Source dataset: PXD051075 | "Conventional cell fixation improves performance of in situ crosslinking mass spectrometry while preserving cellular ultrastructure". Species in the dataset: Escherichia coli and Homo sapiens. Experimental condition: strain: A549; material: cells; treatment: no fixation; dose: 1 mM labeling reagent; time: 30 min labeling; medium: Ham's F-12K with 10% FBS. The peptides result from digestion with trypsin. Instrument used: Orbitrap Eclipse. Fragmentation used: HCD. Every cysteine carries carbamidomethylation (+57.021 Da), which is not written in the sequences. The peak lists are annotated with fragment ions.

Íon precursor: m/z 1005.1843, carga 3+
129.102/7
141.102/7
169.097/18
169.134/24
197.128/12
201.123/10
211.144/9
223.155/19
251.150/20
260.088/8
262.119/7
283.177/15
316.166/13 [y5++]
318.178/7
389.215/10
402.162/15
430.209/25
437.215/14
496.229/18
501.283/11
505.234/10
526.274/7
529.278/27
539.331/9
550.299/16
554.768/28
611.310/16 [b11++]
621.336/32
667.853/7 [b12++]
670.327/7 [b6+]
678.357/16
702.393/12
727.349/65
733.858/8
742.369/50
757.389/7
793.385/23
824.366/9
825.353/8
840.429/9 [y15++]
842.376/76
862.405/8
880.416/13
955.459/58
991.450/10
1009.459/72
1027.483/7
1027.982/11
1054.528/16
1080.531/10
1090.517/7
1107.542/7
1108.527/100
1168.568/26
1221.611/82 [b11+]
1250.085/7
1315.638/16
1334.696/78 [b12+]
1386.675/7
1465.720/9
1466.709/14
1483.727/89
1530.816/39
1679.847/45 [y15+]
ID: [Acetyl]-MVSNPVHGLPFLPGTSFKDSTKTAFHR
Assignment confidence: tentative, 60%
Another precursor seems to contribute: SGDAAIVDMVPGKPM[Oxidation]CVESFSDYPPLGR (3+, m/z 1004.47): b3+ 260.09, b5+ 402.16, y5+ 539.33, y6+ 702.39